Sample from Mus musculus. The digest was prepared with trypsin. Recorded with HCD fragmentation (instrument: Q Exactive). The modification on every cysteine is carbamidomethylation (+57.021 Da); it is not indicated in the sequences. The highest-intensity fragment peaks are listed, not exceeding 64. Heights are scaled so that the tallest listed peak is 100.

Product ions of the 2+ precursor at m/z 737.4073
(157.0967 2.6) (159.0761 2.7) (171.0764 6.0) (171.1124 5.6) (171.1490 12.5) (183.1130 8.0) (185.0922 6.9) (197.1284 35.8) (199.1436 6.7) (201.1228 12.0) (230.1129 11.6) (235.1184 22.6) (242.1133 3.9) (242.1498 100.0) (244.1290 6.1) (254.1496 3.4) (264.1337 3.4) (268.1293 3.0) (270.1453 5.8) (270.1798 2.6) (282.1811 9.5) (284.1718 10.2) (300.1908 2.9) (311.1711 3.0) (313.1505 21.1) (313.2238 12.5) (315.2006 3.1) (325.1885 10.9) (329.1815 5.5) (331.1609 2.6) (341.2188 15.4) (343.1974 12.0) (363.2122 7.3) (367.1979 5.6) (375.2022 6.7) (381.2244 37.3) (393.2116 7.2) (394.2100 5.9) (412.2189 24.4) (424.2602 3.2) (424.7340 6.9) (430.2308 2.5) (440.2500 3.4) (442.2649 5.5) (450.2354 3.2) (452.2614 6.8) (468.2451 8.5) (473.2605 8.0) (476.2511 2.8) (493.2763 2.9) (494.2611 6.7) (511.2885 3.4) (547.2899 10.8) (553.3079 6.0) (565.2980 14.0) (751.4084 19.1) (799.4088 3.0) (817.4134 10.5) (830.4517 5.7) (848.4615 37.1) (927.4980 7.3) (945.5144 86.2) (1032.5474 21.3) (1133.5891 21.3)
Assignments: y2 at 284.1718 | y3 at 381.2244 | y4 at 452.2614 | y5 at 553.3079 | y7 at 751.4084 | y8 at 848.4615 | y8 2+ at 424.7340 | y9 at 945.5144 | y9 2+ at 473.2605 | y10 at 1032.5474 | y11 at 1133.5891 | b3 at 242.1498 | b4 at 341.2188 | b5 at 442.2649 | y3-H2O at 363.2122 | y8-H2O at 830.4517 | y9-H2O at 927.4980 | b6-H2O at 511.2885 | a4 at 313.2238 | SP-CO internal at 157.0967 | AV internal at 171.1124 | VV-CO internal at 171.1490 | VT-H2O internal at 183.1130 | SP internal at 185.0922 | VV internal at 199.1436 | VT internal at 201.1228 | PH internal at 235.1184 | TAP internal at 270.1453 | AVV internal at 270.1798 | VVT-H2O internal at 282.1811 | VVT internal at 300.1908 | PPPT internal at 393.2116 | PPTTA internal at 468.2451 | PPPTT internal at 494.2611 | PPPTTA internal at 565.2980
Interpretation: AAVVTSPPPTTAPHK (firm)
Formula: C66H108N18O20 | Calculated mass: 1472.7987 Da | Precursor error: +0.9 ppm | Taxon: Mus musculus | Measured neutral mass: 1472.800 Da | Residues the ladder does not order: A1-V3, P9-T10, H14-K15